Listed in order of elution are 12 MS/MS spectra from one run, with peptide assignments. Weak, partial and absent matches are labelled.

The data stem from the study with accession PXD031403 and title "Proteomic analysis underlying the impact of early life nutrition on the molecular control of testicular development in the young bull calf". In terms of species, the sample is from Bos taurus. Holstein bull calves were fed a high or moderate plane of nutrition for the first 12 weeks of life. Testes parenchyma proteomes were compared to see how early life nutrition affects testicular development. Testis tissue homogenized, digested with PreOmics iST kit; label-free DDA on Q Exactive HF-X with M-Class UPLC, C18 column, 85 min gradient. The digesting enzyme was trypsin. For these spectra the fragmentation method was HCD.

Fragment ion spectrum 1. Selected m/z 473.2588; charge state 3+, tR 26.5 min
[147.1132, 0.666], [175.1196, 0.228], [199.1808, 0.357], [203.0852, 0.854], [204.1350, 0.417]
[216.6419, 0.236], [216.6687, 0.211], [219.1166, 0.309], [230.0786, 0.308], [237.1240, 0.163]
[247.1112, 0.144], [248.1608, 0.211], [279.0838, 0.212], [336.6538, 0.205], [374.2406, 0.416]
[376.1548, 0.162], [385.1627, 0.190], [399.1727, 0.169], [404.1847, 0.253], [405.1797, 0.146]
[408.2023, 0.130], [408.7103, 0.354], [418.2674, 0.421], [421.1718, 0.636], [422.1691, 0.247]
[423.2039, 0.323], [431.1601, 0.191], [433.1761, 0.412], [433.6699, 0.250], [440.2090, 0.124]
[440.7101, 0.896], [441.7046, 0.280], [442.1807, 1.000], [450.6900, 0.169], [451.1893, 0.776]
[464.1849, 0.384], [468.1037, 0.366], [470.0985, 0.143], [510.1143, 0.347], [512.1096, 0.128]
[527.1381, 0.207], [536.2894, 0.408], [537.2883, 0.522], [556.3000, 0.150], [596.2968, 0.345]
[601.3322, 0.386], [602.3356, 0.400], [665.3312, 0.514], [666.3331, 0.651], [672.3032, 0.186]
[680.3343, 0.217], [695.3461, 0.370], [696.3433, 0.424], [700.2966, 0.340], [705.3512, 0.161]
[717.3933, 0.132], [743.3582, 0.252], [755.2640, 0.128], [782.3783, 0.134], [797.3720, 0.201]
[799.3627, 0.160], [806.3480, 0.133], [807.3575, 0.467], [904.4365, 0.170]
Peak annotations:
147.11: y1
199.18: a2
596.30: y10++
904.44: y7
Plausible peptides: {"IISSIEQKEENK": "90%"}

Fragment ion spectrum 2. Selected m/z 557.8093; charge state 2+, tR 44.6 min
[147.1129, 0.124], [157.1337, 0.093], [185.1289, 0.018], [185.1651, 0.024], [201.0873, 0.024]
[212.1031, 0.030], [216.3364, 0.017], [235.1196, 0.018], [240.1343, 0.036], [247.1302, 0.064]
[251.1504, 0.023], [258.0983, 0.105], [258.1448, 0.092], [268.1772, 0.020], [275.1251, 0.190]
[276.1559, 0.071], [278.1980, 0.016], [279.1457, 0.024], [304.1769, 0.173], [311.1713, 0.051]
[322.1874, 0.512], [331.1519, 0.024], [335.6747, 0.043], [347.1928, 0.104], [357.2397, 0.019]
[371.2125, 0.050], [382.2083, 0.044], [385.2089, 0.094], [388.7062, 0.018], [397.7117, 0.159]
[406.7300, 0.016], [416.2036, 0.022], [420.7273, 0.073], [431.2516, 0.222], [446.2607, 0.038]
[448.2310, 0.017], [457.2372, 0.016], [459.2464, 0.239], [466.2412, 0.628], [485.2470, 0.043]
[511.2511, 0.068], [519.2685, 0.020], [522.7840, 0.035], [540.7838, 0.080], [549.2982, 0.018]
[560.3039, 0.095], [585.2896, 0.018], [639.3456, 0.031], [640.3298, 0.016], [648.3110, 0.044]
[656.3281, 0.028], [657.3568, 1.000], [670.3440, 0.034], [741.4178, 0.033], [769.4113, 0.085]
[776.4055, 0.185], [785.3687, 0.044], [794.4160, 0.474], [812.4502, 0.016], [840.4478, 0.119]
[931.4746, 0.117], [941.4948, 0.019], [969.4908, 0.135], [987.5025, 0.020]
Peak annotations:
147.11: y1
201.09: b2
446.26: y4
549.30: parent-NH3++
Plausible peptides: {"AELQQVEGLK": "50%", "another sequence or form": "50%"}

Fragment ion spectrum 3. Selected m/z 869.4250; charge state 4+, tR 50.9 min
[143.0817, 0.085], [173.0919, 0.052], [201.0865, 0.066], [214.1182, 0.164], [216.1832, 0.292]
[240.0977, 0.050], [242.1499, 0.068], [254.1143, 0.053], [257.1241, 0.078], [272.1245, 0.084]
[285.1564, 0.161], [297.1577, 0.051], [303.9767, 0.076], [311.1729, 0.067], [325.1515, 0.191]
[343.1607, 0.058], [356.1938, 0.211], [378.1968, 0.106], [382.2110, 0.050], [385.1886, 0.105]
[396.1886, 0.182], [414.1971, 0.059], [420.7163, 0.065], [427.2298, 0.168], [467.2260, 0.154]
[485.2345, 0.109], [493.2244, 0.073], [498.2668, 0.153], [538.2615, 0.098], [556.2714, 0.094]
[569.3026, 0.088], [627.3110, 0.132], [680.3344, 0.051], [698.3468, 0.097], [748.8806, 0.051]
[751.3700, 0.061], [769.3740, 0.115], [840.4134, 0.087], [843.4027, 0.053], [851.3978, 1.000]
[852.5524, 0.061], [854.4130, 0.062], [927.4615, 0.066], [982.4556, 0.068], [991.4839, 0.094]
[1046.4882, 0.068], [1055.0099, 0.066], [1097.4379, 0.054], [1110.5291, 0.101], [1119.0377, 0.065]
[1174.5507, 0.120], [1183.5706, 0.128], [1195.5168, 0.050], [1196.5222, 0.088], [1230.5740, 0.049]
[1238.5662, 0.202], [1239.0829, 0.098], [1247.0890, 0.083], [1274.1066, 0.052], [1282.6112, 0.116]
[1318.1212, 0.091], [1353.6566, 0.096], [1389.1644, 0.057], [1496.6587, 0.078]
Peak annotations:
143.08: internal AA
173.09: a2
201.09: b2
214.12: internal AAA
242.15: internal QL
254.11: b3-H2O
257.12: internal QQ
272.12: b3
285.16: internal AAAA
325.15: b4-H2O
343.16: b4
356.19: internal QLN
378.20: y4
396.19: b5-H2O
414.20: b5
467.23: b6-H2O
485.23: b6
493.22: y5
498.27: internal QQQL
538.26: b7-H2O
556.27: b7
627.31: b8
680.33: b9-H2O
698.35: b9
751.37: b10-H2O
769.37: b10
840.41: b11
843.40: y8
854.41: y15-NH3++
982.46: y17-NH3++
1046.49: y18-NH3++
1055.01: y18++
1110.53: y19-NH3++
1119.04: y19++
1174.55: y20-NH3++
1238.57: y21-NH3++
1247.09: y21++
1274.11: y22-NH3++
1282.61: y22++
1318.12: y23++
1353.66: y24++
1389.16: y25++
Plausible peptides: {"EAAAAAAAAAAAAQQQQQQQQQQQQLNHVDGSSK": "99%"}

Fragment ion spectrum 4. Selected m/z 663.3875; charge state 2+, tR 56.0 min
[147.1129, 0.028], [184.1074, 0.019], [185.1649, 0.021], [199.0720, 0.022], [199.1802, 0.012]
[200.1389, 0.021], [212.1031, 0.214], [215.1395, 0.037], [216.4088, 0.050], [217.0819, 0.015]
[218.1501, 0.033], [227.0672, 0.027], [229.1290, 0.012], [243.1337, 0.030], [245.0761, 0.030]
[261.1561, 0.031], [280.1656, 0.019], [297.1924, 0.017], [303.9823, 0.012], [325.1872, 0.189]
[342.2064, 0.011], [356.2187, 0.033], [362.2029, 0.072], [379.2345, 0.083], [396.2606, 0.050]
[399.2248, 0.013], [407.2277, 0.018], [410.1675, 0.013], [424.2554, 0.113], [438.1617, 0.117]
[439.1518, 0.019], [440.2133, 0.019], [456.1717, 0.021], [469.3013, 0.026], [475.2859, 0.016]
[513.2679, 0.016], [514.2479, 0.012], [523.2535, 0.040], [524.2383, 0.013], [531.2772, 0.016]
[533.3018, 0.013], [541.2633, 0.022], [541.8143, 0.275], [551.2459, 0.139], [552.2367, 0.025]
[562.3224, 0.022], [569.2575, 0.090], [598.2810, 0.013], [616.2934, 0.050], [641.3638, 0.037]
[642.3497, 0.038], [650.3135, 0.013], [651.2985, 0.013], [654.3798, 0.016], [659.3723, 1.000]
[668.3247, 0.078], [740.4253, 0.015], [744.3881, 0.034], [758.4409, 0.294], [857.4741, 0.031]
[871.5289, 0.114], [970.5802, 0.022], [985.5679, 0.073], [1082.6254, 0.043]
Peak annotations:
147.11: y1
200.14: y2-H2O
215.14: a2
218.15: y2
243.13: b2
356.22: b3
469.30: b4
598.28: y6-H2O
616.29: y6
654.38: parent-H2O++
744.39: y7
857.47: y8
Plausible peptides: {"EIILLKPEGDAK": "90%"}
Apparently also in the isolation window: EDPNLVPSITNK/2 at m/z 663.85, with b2 245.08, y2 261.16, y3 362.20, b4 456.17, y4 475.29, y5 562.32, b5 569.26, y6 659.37, b6 668.32, y7 758.44, y8 871.53, y9 985.57, y10 1082.63

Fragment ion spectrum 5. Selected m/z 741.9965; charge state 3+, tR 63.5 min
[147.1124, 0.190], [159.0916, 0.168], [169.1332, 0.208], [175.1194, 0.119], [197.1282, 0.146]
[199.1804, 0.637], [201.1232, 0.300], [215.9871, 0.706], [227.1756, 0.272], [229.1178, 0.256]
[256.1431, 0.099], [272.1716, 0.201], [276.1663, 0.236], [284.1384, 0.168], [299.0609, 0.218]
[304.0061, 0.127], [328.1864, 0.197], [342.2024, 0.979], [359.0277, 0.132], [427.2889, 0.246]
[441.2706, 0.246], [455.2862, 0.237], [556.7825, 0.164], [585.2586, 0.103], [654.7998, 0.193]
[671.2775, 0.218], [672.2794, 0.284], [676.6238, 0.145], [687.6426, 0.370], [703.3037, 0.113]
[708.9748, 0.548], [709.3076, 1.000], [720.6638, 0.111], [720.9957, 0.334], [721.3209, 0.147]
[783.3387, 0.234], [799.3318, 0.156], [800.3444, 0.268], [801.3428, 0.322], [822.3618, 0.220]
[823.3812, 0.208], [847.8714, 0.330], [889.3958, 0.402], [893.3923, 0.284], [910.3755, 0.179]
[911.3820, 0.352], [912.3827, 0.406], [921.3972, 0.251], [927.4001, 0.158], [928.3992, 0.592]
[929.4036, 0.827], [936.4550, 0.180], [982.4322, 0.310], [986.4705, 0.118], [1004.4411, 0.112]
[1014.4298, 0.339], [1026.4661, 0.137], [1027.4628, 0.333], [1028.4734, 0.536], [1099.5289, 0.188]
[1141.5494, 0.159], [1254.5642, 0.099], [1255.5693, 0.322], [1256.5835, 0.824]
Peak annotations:
159.09: imm. W
169.13: a2
175.12: y1
197.13: b2
276.17: y2
654.80: y10++
676.62: y15+++
708.97: y16+++
709.31: y16+++ isotope
720.66: parent-CH4SO+++
847.87: y13++
889.40: y14-CH4SO++
912.38: y14-H2O++
921.40: y14++
982.43: y15-CH4SO++
1014.43: y15++
Plausible peptides: {"VPWM[Oxidation]EQEGPEYWDRETR": "99%"}
Apparently also in the isolation window: LLDLVQQSC[Carbamidomethyl]NYK/2 at m/z 740.88, with y1 147.11, b2 227.18, b3 342.20, b4 455.29, y5 671.28, y7 927.40, y8 1026.47

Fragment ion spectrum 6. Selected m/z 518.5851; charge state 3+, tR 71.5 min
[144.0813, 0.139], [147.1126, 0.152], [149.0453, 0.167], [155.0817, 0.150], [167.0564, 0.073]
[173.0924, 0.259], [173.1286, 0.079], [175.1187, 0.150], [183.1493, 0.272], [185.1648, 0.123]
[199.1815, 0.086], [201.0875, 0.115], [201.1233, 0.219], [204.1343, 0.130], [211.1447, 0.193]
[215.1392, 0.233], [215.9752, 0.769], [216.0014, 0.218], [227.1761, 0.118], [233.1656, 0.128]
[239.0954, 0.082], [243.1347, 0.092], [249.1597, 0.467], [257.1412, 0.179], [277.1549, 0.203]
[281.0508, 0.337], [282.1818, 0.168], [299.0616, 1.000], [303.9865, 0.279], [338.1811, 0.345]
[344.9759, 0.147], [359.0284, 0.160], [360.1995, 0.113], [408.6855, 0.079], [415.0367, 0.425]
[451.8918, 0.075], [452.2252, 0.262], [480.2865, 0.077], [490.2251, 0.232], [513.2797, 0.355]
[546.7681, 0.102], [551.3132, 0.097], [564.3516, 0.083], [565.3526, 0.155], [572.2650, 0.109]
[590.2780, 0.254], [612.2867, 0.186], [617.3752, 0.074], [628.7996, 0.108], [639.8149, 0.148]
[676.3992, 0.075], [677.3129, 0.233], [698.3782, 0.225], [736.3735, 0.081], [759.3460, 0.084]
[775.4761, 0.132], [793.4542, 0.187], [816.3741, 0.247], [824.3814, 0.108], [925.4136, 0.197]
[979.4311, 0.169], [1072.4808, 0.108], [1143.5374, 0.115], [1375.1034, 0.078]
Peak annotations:
173.09: a2
175.12: y1
201.09: b2
338.18: y2
451.89: y11+++
572.27: y9++
590.28: y4
628.80: y10++
677.31: y5
824.38: y6
925.41: y7
1072.48: y8
1143.54: y9
Plausible peptides: {"AEPLAFTFSHDYR": "99%"}

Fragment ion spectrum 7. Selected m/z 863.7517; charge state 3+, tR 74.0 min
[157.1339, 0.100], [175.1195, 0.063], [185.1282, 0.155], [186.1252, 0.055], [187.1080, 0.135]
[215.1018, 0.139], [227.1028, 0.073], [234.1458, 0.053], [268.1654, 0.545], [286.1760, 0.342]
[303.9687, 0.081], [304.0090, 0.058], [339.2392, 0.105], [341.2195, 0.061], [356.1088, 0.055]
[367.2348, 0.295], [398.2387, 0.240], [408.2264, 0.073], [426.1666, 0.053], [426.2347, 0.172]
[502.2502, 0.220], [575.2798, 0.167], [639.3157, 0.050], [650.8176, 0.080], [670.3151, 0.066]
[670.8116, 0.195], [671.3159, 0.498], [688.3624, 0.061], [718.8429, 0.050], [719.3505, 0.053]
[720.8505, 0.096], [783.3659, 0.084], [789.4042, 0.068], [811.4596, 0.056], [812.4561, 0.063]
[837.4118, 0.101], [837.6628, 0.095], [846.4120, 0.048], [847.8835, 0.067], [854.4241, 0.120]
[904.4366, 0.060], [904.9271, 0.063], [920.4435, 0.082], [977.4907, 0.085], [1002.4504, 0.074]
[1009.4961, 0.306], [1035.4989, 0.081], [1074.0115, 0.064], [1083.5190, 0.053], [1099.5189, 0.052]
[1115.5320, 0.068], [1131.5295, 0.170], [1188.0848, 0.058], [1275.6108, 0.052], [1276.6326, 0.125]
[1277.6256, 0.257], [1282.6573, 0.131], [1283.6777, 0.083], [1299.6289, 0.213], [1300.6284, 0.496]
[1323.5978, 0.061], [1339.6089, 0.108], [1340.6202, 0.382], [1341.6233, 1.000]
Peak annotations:
175.12: y1
187.11: a2
215.10: b2
575.28: y5-CH4SO
670.32: y11++
718.84: y12++
719.35: y12++ isotope
783.37: y13++
847.88: y14++
904.44: y15++
977.49: y17-CH4SO++
1009.50: y17++
1074.01: y18++
1131.53: y19++
1188.08: y20++
1339.61: y11
Plausible peptides: {"DVIDEPILEEPSRLQESM[Oxidation]ETSR": "90%"}

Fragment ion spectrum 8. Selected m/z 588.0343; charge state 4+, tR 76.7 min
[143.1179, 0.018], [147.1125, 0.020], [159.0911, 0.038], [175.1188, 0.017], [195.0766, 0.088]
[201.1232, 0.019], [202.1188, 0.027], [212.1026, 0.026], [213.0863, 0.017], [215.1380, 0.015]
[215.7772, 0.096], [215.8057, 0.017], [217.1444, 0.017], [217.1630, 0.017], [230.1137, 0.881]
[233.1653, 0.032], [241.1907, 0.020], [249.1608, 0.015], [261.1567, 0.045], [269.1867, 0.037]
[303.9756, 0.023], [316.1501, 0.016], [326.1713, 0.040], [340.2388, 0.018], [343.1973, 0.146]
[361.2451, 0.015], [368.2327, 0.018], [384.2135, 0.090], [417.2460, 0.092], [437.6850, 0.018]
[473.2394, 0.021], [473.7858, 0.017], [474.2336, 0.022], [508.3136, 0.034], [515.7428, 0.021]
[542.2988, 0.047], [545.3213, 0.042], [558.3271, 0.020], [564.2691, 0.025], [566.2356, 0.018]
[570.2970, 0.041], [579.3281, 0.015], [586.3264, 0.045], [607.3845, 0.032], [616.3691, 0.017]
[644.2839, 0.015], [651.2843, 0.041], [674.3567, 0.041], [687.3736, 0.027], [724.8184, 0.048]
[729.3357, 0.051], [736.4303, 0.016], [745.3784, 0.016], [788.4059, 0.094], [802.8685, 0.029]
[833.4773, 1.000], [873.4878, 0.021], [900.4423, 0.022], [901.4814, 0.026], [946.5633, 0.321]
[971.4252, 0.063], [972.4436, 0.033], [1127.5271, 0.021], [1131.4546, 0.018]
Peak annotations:
147.11: y1
261.16: y2
437.69: y7++
545.32: b4
566.24: y9++
651.28: y11++
674.36: b5
724.82: y12++
788.41: b6
901.48: b7
971.43: y8
1131.45: y9
Plausible peptides: {"RFIQENIFGIC[Carbamidomethyl]PHMTEDNK": "90%"}
Apparently also in the isolation window: TQIPEVFLTK/2 at m/z 588.34, with b2 230.11, b3 343.20, y3 361.25, y4 508.31, y5 607.38, y7 833.48, y8 946.56

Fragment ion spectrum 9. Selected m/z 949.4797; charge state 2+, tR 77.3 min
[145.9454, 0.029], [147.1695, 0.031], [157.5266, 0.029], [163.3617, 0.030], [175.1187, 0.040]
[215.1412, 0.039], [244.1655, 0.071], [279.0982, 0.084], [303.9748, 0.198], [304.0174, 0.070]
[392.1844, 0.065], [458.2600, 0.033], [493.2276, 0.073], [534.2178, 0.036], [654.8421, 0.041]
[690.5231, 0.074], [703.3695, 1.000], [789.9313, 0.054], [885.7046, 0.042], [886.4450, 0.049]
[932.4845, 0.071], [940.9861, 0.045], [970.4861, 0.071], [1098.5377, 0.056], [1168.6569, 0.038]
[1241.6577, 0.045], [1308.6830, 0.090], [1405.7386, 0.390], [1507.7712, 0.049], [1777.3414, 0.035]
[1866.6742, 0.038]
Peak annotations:
175.12: y1
215.14: internal LT
279.10: b2
392.18: b3
493.23: b4
654.84: y11++
703.37: y12++
970.49: y8
1098.54: y9
1308.68: y11
1405.74: y12
Plausible peptides: {"YDLTPPIQTTSTLYER": "90%"}

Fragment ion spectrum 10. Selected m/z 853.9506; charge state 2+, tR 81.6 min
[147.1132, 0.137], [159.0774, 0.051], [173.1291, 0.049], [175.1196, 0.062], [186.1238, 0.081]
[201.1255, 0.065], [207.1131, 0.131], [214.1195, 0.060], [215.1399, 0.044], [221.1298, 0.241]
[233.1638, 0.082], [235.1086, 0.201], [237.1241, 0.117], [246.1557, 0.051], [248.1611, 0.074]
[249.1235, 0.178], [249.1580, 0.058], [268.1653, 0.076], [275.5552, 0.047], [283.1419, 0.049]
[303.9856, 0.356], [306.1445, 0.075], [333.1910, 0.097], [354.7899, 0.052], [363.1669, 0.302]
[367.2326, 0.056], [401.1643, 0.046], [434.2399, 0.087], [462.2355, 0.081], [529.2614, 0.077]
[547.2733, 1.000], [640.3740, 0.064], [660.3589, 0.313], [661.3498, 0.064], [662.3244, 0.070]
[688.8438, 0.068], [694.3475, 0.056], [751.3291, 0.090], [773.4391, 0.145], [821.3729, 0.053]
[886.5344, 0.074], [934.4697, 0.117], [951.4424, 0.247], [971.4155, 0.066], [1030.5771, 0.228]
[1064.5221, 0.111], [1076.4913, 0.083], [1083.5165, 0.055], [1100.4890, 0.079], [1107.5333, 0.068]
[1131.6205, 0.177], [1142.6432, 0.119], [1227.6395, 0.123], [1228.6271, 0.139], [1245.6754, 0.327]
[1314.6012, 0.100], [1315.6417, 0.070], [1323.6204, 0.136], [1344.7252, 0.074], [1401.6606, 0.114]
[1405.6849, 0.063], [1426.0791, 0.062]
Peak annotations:
147.11: y1
159.08: internal TG
173.13: internal SL-CO
186.12: internal NV-CO
201.13: internal SL
214.12: internal NV
221.13: a2
248.16: y2
249.12: b2
363.17: b3
401.16: internal PSDT
434.24: a4
462.24: b4
529.26: y5-H2O
547.27: y5
660.36: y6
773.44: y7
821.37: b8
886.53: y8
934.47: b9
1030.58: y10
1131.62: y11
1227.64: y12-H2O
1228.63: y12-NH3
1245.68: y12
1344.73: b13
Plausible peptides: {"TFNVNTGSLLLPSDTK": "99%"}
Apparently also in the isolation window: YAASSYLSLTDSDWK/2 at m/z 853.90, with b2 235.11, b3 306.14, y2 333.19, y6 751.33, y8 951.44, y9 1064.52, y12 1401.66

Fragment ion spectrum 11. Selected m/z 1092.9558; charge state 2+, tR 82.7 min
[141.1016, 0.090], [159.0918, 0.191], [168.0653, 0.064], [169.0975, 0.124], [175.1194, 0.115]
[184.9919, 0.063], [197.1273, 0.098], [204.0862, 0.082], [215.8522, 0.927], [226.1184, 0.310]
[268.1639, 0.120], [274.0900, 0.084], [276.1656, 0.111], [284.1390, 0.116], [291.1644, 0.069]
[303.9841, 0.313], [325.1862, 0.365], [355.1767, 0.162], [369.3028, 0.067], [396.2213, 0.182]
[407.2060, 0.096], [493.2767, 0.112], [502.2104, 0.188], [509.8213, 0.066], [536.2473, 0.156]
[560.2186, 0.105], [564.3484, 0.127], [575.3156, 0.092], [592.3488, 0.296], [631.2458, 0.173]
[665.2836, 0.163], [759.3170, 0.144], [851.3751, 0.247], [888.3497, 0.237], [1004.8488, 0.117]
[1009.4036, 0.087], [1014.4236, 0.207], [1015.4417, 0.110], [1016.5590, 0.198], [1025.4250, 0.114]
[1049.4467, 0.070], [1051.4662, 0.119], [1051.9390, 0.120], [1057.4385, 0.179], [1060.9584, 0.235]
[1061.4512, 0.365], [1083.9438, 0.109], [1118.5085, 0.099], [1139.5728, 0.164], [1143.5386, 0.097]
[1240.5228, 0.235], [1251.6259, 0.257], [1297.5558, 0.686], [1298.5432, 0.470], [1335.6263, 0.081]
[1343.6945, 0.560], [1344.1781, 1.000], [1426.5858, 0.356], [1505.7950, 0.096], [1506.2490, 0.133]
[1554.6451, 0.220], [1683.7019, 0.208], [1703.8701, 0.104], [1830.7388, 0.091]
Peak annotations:
141.10: a2
159.09: imm. W
169.10: b2
175.12: y1
276.17: y2
355.18: b3
407.21: y3
502.21: b4
536.25: y4
560.22: internal PWM[Oxidation]E
631.25: b5
665.28: y5
759.32: b6
851.38: y6
888.35: b7
1014.42: y7
1057.44: y16++
1060.96: parent-CH4SO++
1061.45: parent-CH4SO++ isotope
1083.94: parent-H2O++
1240.52: y9
1297.56: y10
1426.59: y11
1554.65: y12
1683.70: y13
1830.74: y14
Plausible peptides: {"APWM[Oxidation]EQEGPEYWEEMTR": "99%"}

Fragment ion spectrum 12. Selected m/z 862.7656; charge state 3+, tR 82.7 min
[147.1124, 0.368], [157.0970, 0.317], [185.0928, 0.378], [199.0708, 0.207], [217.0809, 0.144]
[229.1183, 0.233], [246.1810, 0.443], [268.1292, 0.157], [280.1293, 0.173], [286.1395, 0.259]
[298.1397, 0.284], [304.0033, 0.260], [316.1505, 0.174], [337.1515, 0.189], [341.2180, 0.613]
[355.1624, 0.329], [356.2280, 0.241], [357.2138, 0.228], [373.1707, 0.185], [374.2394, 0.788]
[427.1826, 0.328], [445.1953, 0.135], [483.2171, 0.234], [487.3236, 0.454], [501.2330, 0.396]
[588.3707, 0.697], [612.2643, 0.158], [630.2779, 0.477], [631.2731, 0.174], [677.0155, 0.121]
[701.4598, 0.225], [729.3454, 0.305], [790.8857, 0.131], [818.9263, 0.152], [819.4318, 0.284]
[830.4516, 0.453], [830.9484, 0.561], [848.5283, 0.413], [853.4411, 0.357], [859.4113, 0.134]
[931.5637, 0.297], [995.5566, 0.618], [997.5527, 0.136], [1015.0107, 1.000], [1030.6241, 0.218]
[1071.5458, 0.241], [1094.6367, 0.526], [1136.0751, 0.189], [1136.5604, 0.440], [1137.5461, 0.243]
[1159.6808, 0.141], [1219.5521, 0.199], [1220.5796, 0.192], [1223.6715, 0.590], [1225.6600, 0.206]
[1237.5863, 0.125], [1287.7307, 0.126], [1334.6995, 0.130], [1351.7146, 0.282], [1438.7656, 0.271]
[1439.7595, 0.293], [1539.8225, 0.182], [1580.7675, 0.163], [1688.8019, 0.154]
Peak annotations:
147.11: y1
199.07: b2-H2O
217.08: b2
298.14: b3-H2O
316.15: b3
341.22: y3
427.18: b4-H2O
445.20: b4
790.89: y13++
859.41: y14++
1015.01: y17++
1071.55: y18++
1136.08: y19++
1220.58: b21++
1580.77: y13
Plausible peptides: {"ESVELPLTHPEYYEEMGIKPPK": "90%"}
Apparently also in the isolation window: SPTSQEVM[Oxidation]FLTIQVK/2 at m/z 862.45, with b2 185.09, y2 246.18, b3 286.14, b4 373.17, y3 374.24, y4 487.32, b5 501.23, y5 588.37, y6 701.46, b7 729.35, y7 848.53, y8 995.56, y10 1223.67, y12 1438.77